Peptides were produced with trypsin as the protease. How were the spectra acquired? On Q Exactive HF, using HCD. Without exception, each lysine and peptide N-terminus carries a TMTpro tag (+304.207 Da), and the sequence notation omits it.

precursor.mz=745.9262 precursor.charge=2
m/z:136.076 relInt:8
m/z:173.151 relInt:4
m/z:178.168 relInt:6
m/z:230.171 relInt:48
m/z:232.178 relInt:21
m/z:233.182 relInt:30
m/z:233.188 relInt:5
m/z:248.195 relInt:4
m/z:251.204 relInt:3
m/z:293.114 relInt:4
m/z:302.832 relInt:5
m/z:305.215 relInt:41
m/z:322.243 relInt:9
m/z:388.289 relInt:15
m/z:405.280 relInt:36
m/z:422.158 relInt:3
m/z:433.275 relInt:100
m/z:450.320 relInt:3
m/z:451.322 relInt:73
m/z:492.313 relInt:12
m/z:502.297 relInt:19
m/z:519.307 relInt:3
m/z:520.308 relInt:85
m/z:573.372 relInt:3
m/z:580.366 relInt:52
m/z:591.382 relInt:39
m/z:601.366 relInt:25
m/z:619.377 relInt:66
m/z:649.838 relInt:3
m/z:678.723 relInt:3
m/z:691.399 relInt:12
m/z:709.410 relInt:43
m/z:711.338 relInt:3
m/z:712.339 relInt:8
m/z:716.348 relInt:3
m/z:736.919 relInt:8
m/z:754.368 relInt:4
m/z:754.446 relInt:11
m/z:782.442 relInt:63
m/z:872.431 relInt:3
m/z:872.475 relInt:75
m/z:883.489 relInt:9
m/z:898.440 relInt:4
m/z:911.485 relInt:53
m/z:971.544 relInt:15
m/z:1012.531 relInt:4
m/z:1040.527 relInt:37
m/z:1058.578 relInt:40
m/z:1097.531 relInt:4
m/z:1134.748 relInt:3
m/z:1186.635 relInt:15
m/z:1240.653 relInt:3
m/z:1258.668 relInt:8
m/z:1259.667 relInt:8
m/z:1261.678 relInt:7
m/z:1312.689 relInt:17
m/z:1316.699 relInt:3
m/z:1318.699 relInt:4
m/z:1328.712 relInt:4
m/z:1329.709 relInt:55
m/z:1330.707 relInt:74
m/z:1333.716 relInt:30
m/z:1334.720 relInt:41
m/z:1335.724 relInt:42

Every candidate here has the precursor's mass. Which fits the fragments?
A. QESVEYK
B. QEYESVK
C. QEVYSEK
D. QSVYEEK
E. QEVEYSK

Choose D, QSVYEEK. Matching the b and y ions to the spectrum gives 4 for A, 4 for B, 6 for C, 12 for D and 4 for E.

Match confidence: 99%
Ion assignments:
* 136.08 = immonium Y
* 293.11 = internal-YE
* 305.22 = tag ion
* 405.28 = a1
* 422.16 = internal-YEE
* 433.28 = b1
* 451.32 = y1
* 492.31 = a2
* 502.30 = b2-H2O
* 520.31 = b2
* 580.37 = y2
* 591.38 = a3
* 601.37 = b3-H2O
* 619.38 = b3
* 691.40 = y3-H2O
* 709.41 = y3
* 736.92 = precursor-H2O 2+
* 754.45 = a4
* 782.44 = b4
* 872.48 = y4
* 883.49 = a5
* 911.49 = b5
* 971.54 = y5
* 1012.53 = a6
* 1040.53 = b6
* 1058.58 = y6